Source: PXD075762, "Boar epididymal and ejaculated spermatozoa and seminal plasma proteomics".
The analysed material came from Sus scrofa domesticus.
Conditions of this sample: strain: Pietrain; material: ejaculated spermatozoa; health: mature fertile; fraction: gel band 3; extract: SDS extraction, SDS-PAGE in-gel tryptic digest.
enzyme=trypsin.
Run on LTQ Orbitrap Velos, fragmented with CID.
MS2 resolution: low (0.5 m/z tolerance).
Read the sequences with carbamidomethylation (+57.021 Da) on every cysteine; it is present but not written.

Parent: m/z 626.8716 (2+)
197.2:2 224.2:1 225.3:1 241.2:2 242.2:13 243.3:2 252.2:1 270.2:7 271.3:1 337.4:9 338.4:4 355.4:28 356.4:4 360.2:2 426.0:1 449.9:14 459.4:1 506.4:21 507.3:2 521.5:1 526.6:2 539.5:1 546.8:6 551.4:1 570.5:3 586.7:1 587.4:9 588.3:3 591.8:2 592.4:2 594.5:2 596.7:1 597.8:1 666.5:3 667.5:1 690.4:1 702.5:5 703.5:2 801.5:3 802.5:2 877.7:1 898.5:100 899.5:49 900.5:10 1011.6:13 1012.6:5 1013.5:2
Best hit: LKIPVDQVNAR
Est. probability: 99%
PTMs: none | Theoretical neutral mass: 1251.7299 Da | Bonds covered: 6 of 10 | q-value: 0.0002 | Protein: Sodium/potassium-transporting ATPase subunit alpha (ATP1A4, A0A344X2S4) | Species: Sus scrofa | Precursor neutral mass: 1251.729 Da | Residues whose order the peaks leave open: L1-K2, Q7-V8, N9-R11
Labelled peaks:
197.2 2 ?
224.2 1 ?
225.3 1 ?
241.2 2 ?
242.2 13 b2
243.3 2 ?
252.2 1 ?
270.2 7 ?
271.3 1 ?
337.4 9 b3-H2O
338.4 4 ?
355.4 28 b3
356.4 4 b3 isotope
360.2 2 y3
426.0 1 ?
449.9 14 y8^2+
459.4 1 ?
506.4 21 y9^2+
507.3 2 ?
521.5 1 ?
526.6 2 ?
539.5 1 ?
546.8 6 ?
551.4 1 ?
570.5 3 ?
586.7 1 ?
587.4 9 y5
588.3 3 y5 isotope
591.8 2 ?
592.4 2 ?
594.5 2 ?
596.7 1 ?
597.8 1 ?
666.5 3 b6
667.5 1 b6 isotope
690.4 1 ?
702.5 5 y6
703.5 2 y6 isotope
801.5 3 y7
802.5 2 y7 isotope
877.7 1 ?
898.5 100 y8
899.5 49 y8 isotope
900.5 10 ?
1011.6 13 y9
1012.6 5 y9 isotope
1013.5 2 ?